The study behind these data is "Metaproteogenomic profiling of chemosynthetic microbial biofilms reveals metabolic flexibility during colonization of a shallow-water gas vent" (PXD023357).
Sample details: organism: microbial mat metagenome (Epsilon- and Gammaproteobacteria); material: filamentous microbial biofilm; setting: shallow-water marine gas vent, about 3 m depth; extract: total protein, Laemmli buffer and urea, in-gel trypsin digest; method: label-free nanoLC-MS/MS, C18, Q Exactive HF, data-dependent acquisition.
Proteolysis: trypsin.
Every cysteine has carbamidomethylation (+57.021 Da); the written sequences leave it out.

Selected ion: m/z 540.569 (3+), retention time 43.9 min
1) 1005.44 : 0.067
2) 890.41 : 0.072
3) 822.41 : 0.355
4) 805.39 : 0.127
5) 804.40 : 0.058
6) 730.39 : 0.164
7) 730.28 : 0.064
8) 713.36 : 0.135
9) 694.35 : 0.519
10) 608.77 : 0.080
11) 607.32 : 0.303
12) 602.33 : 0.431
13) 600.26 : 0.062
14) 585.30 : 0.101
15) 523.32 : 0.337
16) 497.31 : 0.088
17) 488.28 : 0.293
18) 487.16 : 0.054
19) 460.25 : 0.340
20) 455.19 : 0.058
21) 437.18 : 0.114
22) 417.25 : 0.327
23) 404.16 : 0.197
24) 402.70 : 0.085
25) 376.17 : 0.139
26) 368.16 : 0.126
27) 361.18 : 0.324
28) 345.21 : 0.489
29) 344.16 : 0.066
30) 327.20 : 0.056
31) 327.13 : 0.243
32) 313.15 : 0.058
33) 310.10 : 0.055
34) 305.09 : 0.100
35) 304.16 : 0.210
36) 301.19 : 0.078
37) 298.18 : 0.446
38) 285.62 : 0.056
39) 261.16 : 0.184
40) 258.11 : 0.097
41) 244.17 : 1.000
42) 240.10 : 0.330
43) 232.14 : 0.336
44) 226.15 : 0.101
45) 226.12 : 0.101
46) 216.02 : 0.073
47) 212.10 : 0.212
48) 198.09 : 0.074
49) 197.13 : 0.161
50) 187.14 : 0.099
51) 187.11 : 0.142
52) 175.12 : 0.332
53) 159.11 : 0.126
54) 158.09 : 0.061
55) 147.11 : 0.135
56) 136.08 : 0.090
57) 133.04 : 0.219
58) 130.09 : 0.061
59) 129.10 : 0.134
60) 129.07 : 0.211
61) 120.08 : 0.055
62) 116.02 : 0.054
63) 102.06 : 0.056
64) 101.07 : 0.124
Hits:
1. VSGCPNDCQNAIER (confidence 0.99)
Modifications: only the fixed ones; Elemental formula: C62H102N22O25S2; Matched intensity: 34%; Bonds covered: 10 of 13; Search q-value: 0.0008; Neutral mass: 1618.685 Da; Order taken from the database: V1-S2, G3-C4, P5-N6
Matched peaks: 101.07 = immonium Q, 102.06 = immonium E, 133.04 = immonium C(cam), 158.09 = y1-17, 159.11 = a2, 175.12 = y1, 187.11 = b2, 226.12 = b3-18, 304.16 = y2, 305.09 = internal SGC, 327.13 = internal PND, 376.17 = a4, 404.16 = b4, 417.25 = y3, 487.16 = internal CPND, 488.28 = y4, 585.30 = y5-17, 600.26 = y10-17^2+, 602.33 = y5, 608.77 = y10^2+, 713.36 = y6-17, 730.28 = b7, 730.39 = y6, 890.41 = y7, 1005.44 = y8